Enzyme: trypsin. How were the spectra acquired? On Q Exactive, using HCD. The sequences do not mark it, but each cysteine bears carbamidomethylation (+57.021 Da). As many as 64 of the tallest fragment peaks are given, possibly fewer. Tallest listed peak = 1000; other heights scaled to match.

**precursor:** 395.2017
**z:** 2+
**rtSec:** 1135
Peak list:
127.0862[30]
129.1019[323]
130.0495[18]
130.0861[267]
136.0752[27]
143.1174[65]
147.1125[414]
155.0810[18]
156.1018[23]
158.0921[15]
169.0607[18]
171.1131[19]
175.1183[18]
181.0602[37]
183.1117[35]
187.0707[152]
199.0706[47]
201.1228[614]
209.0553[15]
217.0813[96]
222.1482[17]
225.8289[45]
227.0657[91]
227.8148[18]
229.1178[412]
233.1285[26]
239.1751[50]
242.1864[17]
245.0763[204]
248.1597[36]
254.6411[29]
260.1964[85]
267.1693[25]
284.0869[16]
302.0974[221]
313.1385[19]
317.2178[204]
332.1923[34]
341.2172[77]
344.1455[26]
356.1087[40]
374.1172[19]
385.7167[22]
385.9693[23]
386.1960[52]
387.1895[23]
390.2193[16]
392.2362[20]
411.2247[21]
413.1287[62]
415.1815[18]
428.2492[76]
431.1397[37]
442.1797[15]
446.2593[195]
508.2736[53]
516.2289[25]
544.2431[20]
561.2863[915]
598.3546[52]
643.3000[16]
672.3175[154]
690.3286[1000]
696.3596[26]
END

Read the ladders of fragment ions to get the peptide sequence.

For precursor m/z 395.2017 and charge 2+: neutral mass 788.389 Da.

y series, read from the C-terminus, beginning at water plus a proton (19.018):
y1 147.1125: +128.0947 = K
y2 260.1964: +113.0839 = L/I
y3 317.2178: +57.0214 = G
y4 446.2593: +129.0415 = E
y5 561.2863: +115.0270 = D
y6 690.3286: +129.0423 = E
Between the last y ion and the whole peptide (MH+): 99.07 = V

b ions in order from the N-terminus, measured from a proton (1.007):
b2 229.1178: +228.1105 = possibly D + L/I, or E + V, or M + P
b3 344.1455: +115.0277 = D

The sequence assigned to this spectrum is VEDEGLK, and its computed mass is 788.392 Da. These steps cannot tell L from I.

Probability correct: 99%
Marked peaks:
y1-H2O: 129.10
y1-NH3: 130.09
internal GL-CO: 143.12
y1: 147.11
internal EG-H2O: 169.06
internal GL: 171.11
internal EG: 187.07
a2: 201.12
internal ED-CO: 217.08
internal ED-H2O: 227.07
b2: 229.12
y2-H2O: 242.19
internal ED: 245.08
y2: 260.20
internal DEG-H2O: 284.09
internal DEG: 302.10
y3: 317.22
b3: 344.15
internal EDE-H2O: 356.11
internal EDE: 374.12
p-H2O²⁺: 386.20
internal DEGL: 415.18
y4-H2O: 428.25
internal EDEG: 431.14
y4: 446.26
y5: 561.29
y6-H2O: 672.32
y6: 690.33